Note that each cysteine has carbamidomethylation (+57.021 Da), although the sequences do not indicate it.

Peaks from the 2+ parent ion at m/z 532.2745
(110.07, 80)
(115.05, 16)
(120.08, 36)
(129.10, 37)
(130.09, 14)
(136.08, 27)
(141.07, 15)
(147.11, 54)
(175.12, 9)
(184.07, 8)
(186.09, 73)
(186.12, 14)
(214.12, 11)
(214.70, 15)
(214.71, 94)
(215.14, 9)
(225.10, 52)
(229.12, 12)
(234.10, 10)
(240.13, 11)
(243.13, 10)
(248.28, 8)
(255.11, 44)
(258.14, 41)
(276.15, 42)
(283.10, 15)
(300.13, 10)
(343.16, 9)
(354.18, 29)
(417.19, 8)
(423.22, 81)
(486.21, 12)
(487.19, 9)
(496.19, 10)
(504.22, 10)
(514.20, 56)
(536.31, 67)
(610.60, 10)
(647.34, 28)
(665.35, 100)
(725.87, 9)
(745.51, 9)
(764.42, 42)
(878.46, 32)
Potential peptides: {"GGANVEIFEK": "near certain"}
Modified residues: none | Calculated mass: 1062.5346 Da | Error: -0.1 ppm | Matched intensity: 59% | From protein: Glutamate synthase [NADPH] small chain (NAMH_1054, B9L9Z5) | Location: 176-185 | Observed mass: 1062.534 Da | Order not shown by the fragments: none
Annotation: [(115.05, "b2"), (120.08, "F immonium"), (129.10, "y1-H2O"), (130.09, "y1-NH3"), (147.11, "y1"), (186.09, "b3"), (186.12, "internal NV-CO"), (214.12, "internal NV"), (215.14, "internal EI-CO"), (229.12, "internal VE"), (243.13, "internal EI"), (258.14, "y2-H2O"), (276.15, "y2"), (283.10, "b4-NH3"), (300.13, "b4"), (343.16, "internal NVE"), (423.22, "y3"), (536.31, "y4"), (647.34, "y5-H2O"), (665.35, "y5"), (764.42, "y6"), (878.46, "y7")]

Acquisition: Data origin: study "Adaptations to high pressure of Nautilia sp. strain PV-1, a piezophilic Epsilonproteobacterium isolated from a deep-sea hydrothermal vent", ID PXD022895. organism=Nautilia sp. PV-1. The study examines how hydrostatic pressure affects protein expression in a piezophilic, thermophilic, chemolithoautotrophic deep-sea vent bacterium. Cells were grown in a high-pressure continuous culture at high pressure (20 MPa) and low pressure, and in low-pressure batch culture, and compared by label-free spectral-counting proteomics with two biological and two technical replicates. The sample: strain: PV-1; material: cells; genome: NZ_CP026530. Protease used: trypsin. The measurements were made on Q Exactive HF.